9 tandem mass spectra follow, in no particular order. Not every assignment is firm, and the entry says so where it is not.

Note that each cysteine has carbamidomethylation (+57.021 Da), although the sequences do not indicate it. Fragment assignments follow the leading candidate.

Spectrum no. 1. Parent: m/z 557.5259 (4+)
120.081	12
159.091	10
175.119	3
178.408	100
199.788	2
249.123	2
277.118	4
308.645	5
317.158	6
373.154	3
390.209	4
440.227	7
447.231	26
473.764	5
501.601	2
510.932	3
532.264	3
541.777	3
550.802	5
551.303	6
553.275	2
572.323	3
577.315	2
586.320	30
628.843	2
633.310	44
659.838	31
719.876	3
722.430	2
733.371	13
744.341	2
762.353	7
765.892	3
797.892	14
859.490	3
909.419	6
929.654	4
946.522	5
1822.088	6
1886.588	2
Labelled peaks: y1 +R at 175.119; y3 +SQ at 390.209; y4 +G at 447.231; y5 +W at 633.310; y5^2 at 317.158; y6 +E at 762.353; y7 +F at 909.419; b8 at 722.430; b9 +H at 859.490; b10 +S at 946.522; b10^2 at 473.764; b12^2 +PG at 550.802; b13^2 +A at 586.320; b14^2 +M(+15.99) at 659.838; b14^3 at 440.227; b15^2 +F at 733.371; b16^2 +E at 797.892; b16^3 at 532.264; y5-NH3^2 at 308.645; y6-H2O at 744.341; b13-H2O^2 at 577.315; p-NH3^4 at 553.275; FE-CO internal at 249.123; FE internal at 277.118; PGAM(+15.99) internal at 373.154; imm. F at 120.081; imm. W at 159.091; b12^2+i at 551.303
Best match: RPAGGAVLHSPGAM(+15.99)FEWGSQR
Confidence in the match: 0.98
Not ruled out: none found
Chemical formula: C97H147N31O28S; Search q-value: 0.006; Order taken from the database: R1-L8, P11-G12, S19-Q20

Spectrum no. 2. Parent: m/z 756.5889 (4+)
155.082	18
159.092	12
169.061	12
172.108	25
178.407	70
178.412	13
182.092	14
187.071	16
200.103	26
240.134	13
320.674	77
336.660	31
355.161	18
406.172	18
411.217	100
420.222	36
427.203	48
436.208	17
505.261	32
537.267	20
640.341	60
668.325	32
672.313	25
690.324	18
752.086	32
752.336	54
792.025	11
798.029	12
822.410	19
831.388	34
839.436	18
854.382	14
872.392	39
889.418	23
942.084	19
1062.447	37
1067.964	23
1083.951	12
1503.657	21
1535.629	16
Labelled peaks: no assignments
Best match: no confident match

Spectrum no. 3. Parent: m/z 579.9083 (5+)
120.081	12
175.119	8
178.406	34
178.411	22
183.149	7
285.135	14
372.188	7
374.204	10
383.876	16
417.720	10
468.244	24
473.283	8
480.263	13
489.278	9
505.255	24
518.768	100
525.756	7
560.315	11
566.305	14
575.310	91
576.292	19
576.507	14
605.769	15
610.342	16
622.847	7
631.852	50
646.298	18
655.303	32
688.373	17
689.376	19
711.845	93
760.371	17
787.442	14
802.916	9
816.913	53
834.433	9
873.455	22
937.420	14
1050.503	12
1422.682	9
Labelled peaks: y1 +R at 175.119; y4 +NAL at 473.283; y5 +H at 610.342; y6^2 +H at 374.204; y7 +S at 834.433; y7^2 at 417.720; y8^2 +T at 468.244; y9^2 +T at 518.768; y10^2 +L at 575.310; y10^3 at 383.876; y11^2 +L at 631.852; b2 +FH at 285.135; y10-H2O^2 at 566.305; y11-H2O^2 at 622.847; p-NH3^5 at 576.507; imm. F at 120.081
Best match: FHLNDLACHSVLP(+15.99)LLLTTSHHNALR
Confidence in the match: 0.20
Not ruled out: FHLNDLACH(+15.99)SVLPLLLTTSHHNALR (confidence 0.15)
The doubt is over which residue is modified.

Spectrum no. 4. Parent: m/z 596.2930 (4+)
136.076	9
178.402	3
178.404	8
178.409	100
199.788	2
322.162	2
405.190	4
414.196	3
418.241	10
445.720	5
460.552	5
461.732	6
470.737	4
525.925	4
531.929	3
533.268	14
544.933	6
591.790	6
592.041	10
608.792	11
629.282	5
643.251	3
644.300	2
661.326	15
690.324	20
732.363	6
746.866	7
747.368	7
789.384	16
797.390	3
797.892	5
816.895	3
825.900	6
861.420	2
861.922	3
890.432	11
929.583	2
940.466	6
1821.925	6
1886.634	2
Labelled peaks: y4 at 418.241; y5 +D at 533.268; y6 +Q at 661.326; y7 +A at 732.363; y8 +G at 789.384; y9 +T at 890.432; y9^2 at 445.720; b3 +RM(+15.99)T at 405.190; b5 +SH at 629.282; b7^2 +PT at 414.196; b8 +L at 940.466; b8^2 at 470.737; b10^2 +P(+15.99)Y at 608.792; b11^2 +Y at 690.324; b11^3 at 460.552; b12^2 +L at 746.866; b13^2 +T at 797.390; b13^3 at 531.929; b14^2 +G at 825.900; b15^2 +A at 861.420; y6-NH3 at 644.300; y6-H2O^2 at 322.162; b8-H2O^2 at 461.732; b14-H2O^2 at 816.895; p-H2O^4 at 591.790; p-NH3^4 at 592.041; imm. Y at 136.076; b12^2+i at 747.368; b13^2+i at 797.892; b15^2+i at 861.922
Best match: RM(+15.99)TSHPTLP(+15.99)YYLTGAQDGSVR
Confidence in the match: 0.70
Not ruled out: none found

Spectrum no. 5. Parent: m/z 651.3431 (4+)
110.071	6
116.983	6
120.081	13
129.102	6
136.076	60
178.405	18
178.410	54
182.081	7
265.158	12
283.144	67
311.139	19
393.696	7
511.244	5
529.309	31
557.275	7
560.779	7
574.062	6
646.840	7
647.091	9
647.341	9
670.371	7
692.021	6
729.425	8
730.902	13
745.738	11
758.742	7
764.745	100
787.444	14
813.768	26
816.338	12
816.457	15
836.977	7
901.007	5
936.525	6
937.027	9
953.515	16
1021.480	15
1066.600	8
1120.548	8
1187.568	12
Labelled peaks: y5 at 529.309; y5^2 at 265.158; y7 +SL at 729.425; y8 +S at 816.457; y9 +H at 953.515; y10 +L at 1066.600; y14^2 at 730.902; y15^2 +L at 787.444; y16^2 +V at 836.977; y17^2 +Q at 901.007; y18^2 +A at 936.525; y19^3 +H at 670.371; y21^3 +PE at 745.738; y22^3 +G at 764.745; y23^3 +F at 813.768; b2 +YF at 311.139; b19^3 at 692.021; a2 at 283.144; p-H2O^4 at 646.840; p-NH3^4 at 647.091; imm. H at 110.071; imm. F at 120.081; imm. Y at 136.076; p-NH3^4+i at 647.341; y18^2+i at 937.027
Best match: YFGPEHAQVLSGHLLHSSLPGLSR
Confidence in the match: 0.99
Not ruled out: none found
Chemical formula: C118H180N34O33; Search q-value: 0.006; Order taken from the database: P4-E5, S11-L14, S18-L19, P20-R24

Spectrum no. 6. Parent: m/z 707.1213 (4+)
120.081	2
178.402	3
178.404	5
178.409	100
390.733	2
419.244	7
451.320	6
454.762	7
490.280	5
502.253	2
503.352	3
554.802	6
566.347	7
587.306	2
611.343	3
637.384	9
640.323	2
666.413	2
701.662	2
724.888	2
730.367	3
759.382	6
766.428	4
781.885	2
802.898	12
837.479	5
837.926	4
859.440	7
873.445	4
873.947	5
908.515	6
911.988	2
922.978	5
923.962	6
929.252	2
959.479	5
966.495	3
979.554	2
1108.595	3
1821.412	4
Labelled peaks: y8 at 837.479; y8^2 at 419.244; y9 +A at 908.515; y9^2 at 454.762; y10 +A at 979.554; y10^2 at 490.280; y11 +E at 1108.595; y11^2 at 554.802; imm. F at 120.081
Best match: PSMTVIFLSADGSPQVSEAAPPGQLVAR
Confidence in the match: 0.60
Not ruled out: none found

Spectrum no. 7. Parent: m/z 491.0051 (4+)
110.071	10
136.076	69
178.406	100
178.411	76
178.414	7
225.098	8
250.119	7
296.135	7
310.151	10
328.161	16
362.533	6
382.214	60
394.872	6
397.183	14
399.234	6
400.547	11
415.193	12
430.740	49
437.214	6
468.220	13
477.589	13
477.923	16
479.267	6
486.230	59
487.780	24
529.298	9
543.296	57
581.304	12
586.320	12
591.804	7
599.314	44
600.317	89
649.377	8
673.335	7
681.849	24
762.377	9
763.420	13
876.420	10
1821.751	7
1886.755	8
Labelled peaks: y3 +HTA at 328.161; y4 +S at 415.193; y5 +A at 486.230; y6 +I at 599.314; y7 +Y at 762.377; y8 +N at 876.420; b3 +RLE at 399.234; b5 +IH at 649.377; b7 +GG at 763.420; b7^2 at 382.214; b8^2 +P at 430.740; b9^2 +P at 479.267; b10^2 +Q at 543.296; b10^3 at 362.533; b11^2 +N at 600.317; b11^3 at 400.547; b12^2 +Y at 681.849; y3-H2O at 310.151; y4-H2O at 397.183; y5-H2O at 468.220; y6-H2O at 581.304; b11-NH3^2 at 591.804; b12-NH3^2 at 673.335; SH internal at 225.098; ASH internal at 296.135; EIHG internal at 437.214; imm. H at 110.071; imm. Y at 136.076
Best match: RLEIHGGPPQNYIASHTA
Confidence in the match: 0.99
Not ruled out: none found
Chemical formula: C86H133N27O26; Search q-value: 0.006; Order taken from the database: R1-E3, I4-H5, H16-A18

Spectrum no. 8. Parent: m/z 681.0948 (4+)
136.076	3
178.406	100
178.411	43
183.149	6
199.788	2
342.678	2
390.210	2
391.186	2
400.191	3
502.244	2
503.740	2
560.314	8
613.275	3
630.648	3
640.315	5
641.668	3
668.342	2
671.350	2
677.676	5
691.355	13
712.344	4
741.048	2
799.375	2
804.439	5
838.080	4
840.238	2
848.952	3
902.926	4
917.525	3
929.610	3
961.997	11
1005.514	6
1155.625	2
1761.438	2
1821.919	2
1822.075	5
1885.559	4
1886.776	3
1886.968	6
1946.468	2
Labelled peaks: y4 at 390.210; y6 +GL at 560.314; y7 +M at 691.355; y8 +L at 804.439; y9 +L at 917.525; y11 +TH at 1155.625; y16^2 at 848.952; y18^2 +PE at 961.997; y18^3 at 641.668; y19^2 +S at 1005.514; b6 at 613.275; b7 +V at 712.344; b8 +S at 799.375; b17^2 at 902.926; b19^3 +LL at 677.676; a2 at 183.149; imm. Y at 136.076
Best match: PLGGCQVSPEGYAHLTHLLMGLASGR
Confidence in the match: 0.90
Not ruled out: none found
Chemical formula: C118H189N35O35S2; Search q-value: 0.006; Order taken from the database: P1-Q6, P9-E10, G11-L15, T16-H17, G21-L22, A23-R26

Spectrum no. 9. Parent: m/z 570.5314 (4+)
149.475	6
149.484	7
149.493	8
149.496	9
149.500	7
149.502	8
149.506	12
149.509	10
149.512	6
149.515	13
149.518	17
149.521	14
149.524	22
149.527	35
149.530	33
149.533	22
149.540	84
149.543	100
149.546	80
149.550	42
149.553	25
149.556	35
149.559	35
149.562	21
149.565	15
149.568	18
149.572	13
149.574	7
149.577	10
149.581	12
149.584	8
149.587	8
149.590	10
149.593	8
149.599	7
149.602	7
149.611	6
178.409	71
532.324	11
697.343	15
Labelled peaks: y4 at 532.324; y11^2 at 697.343
Best match: PVSELCSLNINMHHDPFLR
Confidence in the match: 0.30
Not ruled out: none found

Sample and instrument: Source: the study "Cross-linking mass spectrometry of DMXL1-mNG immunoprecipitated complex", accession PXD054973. This sample is of Homo sapiens origin. Anti-mNG nanobody bead immunoprecipitation, on-bead DSSO cross-linking, LysC/trypsin digestion, SCX fractionation into 11 pooled fractions plus unfractionated; C18 90-min gradient, Orbitrap Fusion Lumos with FAIMS Pro, stepped HCD MS2. Experimental condition: strain: U2OS; material: cells; genotype: DMXL1-mNeonGreen tagged; extract: anti-mNeonGreen immunoprecipitate, DSSO cross-linked peptides. Proteins were subjected to digestion with trypsin. The measurements used Orbitrap Fusion Lumos as the mass spectrometer and HCD for fragmentation.